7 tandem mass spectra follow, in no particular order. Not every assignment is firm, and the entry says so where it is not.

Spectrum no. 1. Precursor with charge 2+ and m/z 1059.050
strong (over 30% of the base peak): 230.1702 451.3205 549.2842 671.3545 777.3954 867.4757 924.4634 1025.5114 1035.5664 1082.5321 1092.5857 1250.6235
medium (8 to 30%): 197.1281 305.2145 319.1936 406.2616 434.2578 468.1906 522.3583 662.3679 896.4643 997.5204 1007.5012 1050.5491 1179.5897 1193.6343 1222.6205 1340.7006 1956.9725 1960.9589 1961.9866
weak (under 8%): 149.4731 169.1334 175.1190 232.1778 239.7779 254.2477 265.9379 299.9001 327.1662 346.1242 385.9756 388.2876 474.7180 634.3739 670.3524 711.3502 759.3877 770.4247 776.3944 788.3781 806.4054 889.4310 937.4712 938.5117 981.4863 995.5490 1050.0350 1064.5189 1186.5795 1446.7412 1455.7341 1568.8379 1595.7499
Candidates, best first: {"[+304.2071]-EDIDFTGPAPVC[+45.9877]AK[+304.2071]": "90%"}
Matched peaks:
m/z 451.32: y1
m/z 522.36: y2
m/z 671.35: y3
m/z 770.42: y4
m/z 867.48: y5
m/z 938.51: y6
m/z 1035.57: y7
m/z 1092.59: y8
m/z 1193.63: y9
m/z 1340.70: y10
m/z 1455.73: y11
m/z 434.26: b1
m/z 549.28: b2
m/z 662.37: b3
m/z 777.40: b4
m/z 924.46: b5
m/z 1025.51: b6
m/z 1082.53: b7
m/z 1179.59: b8
m/z 1250.62: b9
m/z 1446.74: b11
m/z 1595.75: b12
m/z 776.39: y12-NH3 2+
m/z 759.39: b4-H2O
m/z 1007.50: b6-H2O
m/z 1064.52: b7-H2O
m/z 406.26: a1
m/z 634.37: a3
m/z 896.46: a5
m/z 997.52: a6
m/z 1222.62: a9
m/z 1050.04: parent-H2O 2+
m/z 169.13: PV-CO internal
m/z 197.13: PV internal
m/z 327.17: TGPA internal
m/z 346.12: PVC[+45.9877] internal
m/z 305.21: cleaved tag

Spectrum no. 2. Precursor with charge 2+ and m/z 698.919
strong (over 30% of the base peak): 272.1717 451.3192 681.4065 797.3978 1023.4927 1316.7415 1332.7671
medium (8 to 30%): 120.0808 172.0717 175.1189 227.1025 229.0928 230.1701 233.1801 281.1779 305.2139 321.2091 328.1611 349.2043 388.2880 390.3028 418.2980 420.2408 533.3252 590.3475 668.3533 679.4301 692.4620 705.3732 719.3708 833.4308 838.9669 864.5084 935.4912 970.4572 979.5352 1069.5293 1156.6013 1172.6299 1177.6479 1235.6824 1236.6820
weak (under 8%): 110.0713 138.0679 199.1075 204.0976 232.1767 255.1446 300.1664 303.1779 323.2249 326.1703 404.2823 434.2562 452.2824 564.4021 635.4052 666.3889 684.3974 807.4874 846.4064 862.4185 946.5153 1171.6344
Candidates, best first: {"[+304.2071]-LGDDQLK[+304.2071]": "65%", "[+304.2071]-LDGNEIK[+304.2071]": "20%", "[+304.2071]-IGDDQIK[+304.2071]": "5%"}
Matched peaks (best match):
m/z 451.32: y1
m/z 564.40: y2
m/z 692.46: y3
m/z 807.49: y4
m/z 979.54: y6
m/z 418.30: b1
m/z 590.35: b3
m/z 705.37: b4
m/z 833.43: b5
m/z 946.52: b6
m/z 390.30: a1
m/z 305.21: cleaved tag

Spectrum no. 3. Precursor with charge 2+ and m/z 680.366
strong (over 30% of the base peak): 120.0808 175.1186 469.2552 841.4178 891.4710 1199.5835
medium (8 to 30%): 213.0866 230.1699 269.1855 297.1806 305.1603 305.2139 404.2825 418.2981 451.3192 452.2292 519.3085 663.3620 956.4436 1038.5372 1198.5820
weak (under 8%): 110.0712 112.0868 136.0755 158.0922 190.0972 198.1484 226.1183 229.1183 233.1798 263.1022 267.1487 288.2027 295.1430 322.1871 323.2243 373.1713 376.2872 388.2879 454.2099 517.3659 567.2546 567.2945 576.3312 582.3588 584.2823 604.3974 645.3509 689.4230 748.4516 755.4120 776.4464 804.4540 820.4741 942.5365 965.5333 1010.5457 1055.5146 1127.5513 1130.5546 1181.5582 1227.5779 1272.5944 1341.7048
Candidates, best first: {"[+304.2071]-VDGSIDFFR": "99%"}
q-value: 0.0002
Stretches of unproven order: none
Matched peaks:
m/z 175.12: y1
m/z 322.19: y2
m/z 469.26: y3
m/z 584.28: y4
m/z 841.42: y7
m/z 956.44: y8
m/z 404.28: b1
m/z 519.31: b2
m/z 576.33: b3
m/z 663.36: b4
m/z 776.45: b5
m/z 891.47: b6
m/z 1038.54: b7
m/z 158.09: y1-NH3
m/z 305.16: y2-NH3
m/z 452.23: y3-NH3
m/z 567.25: y4-NH3
m/z 645.35: b4-H2O
m/z 376.29: a1
m/z 748.45: a5
m/z 1010.55: a7
m/z 229.12: ID internal
m/z 263.10: DF internal
m/z 267.15: FF-CO internal
m/z 295.14: FF internal
m/z 373.17: DGSI internal
m/z 112.09: R-NH3 immonium
m/z 120.08: F immonium
m/z 305.21: cleaved tag

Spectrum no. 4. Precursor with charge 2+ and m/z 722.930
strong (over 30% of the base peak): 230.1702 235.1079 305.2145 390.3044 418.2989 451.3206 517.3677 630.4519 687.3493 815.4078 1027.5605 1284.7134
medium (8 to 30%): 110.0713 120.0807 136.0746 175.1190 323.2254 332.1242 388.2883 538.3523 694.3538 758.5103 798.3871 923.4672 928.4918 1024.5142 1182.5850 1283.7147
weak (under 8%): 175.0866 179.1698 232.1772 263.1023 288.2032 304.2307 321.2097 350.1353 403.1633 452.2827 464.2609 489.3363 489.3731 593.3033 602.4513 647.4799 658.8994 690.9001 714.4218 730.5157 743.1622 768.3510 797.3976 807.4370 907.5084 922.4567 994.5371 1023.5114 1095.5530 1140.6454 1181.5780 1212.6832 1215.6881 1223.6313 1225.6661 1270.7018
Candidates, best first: {"[+304.2071]-IVIQC[+45.9877]SK[+304.2071]": "90%"}
Matched peaks:
m/z 451.32: y1
m/z 538.35: y2
m/z 687.35: y3
m/z 815.41: y4
m/z 928.49: y5
m/z 1027.56: y6
m/z 418.30: b1
m/z 517.37: b2
m/z 630.45: b3
m/z 758.51: b4
m/z 907.51: b5
m/z 994.54: b6
m/z 797.40: y4-H2O
m/z 798.39: y4-NH3
m/z 390.30: a1
m/z 489.37: a2
m/z 602.45: a3
m/z 730.52: a4
m/z 714.42: parent-NH3 2+
m/z 305.21: cleaved tag

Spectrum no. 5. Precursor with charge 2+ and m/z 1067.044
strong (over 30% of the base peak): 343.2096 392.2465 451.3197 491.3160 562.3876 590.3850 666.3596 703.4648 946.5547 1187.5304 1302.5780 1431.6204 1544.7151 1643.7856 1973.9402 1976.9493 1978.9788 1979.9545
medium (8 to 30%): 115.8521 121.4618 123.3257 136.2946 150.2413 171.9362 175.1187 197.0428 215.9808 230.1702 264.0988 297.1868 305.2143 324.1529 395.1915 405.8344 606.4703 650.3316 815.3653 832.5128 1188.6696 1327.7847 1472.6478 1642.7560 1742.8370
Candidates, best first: {"[+304.2071]-SVVIENPGAFC[+45.9877]PPEAPR": "90%"}
Matched peaks:
m/z 175.12: y1
m/z 343.21: y3
m/z 666.36: y6
m/z 815.37: y7
m/z 1187.53: y11
m/z 1642.76: y15
m/z 392.25: b1
m/z 491.32: b2
m/z 590.39: b3
m/z 703.46: b4
m/z 832.51: b5
m/z 946.55: b6
m/z 562.39: a3
m/z 395.19: PPEA internal
m/z 305.21: cleaved tag

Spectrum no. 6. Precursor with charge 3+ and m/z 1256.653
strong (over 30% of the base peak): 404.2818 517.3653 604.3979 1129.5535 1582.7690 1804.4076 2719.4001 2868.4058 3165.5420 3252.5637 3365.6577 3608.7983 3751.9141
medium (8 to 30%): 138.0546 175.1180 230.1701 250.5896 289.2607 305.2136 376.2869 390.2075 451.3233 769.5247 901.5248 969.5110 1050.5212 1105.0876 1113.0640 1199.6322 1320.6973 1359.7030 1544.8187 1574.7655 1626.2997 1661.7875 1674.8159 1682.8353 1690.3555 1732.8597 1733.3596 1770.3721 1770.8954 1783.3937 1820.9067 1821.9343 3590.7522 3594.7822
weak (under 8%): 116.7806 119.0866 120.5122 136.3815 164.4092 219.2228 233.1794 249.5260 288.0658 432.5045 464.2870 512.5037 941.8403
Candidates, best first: {"[+304.2071]-VLSPAEC[+45.9877]PQLRPPGAAVATTSLEGPQLSQESQR": "90%"}
Matched peaks:
m/z 175.12: y1
m/z 390.21: y3
m/z 1129.55: y10
m/z 1359.70: y26 2+
m/z 1582.77: y30 2+
m/z 1626.30: y31 2+
m/z 1682.84: y32 2+
m/z 404.28: b1
m/z 517.37: b2
m/z 604.40: b3
m/z 901.52: b6
m/z 1050.52: b7
m/z 1544.82: b11
m/z 969.51: b16 2+
m/z 1105.09: b19 2+
m/z 376.29: a1
m/z 305.21: cleaved tag

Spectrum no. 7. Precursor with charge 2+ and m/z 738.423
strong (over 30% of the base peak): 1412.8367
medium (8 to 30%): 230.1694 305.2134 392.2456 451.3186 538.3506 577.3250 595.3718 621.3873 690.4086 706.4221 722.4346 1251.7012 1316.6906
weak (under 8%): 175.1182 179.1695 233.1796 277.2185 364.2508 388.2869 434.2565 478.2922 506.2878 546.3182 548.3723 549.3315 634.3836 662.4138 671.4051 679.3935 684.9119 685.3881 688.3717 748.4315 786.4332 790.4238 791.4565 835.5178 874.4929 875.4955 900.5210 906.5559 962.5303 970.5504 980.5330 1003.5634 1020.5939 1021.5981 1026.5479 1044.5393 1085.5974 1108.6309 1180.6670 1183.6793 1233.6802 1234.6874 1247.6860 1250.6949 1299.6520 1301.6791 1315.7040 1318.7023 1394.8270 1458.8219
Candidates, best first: {"[+304.2071]-SNAITM[+15.9949]SK[+304.2071]": "99%"}
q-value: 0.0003
Stretches of unproven order: none
Matched peaks:
m/z 451.32: y1
m/z 538.35: y2
m/z 685.39: y3
m/z 786.43: y4
m/z 970.55: y6
m/z 392.25: b1
m/z 506.29: b2
m/z 577.33: b3
m/z 690.41: b4
m/z 791.46: b5
m/z 621.39: y3-CH4SO
m/z 722.43: y4-CH4SO
m/z 835.52: y5-CH4SO
m/z 906.56: y6-CH4SO
m/z 1020.59: y7-CH4SO
m/z 874.49: b6-CH4SO
m/z 364.25: a1
m/z 478.29: a2
m/z 549.33: a3
m/z 662.41: a4
m/z 706.42: parent-CH4SO 2+
m/z 305.21: cleaved tag

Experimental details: Source organism: Mus musculus. Cleaved with trypsin. Mass spectrometer used: Orbitrap Fusion Lumos.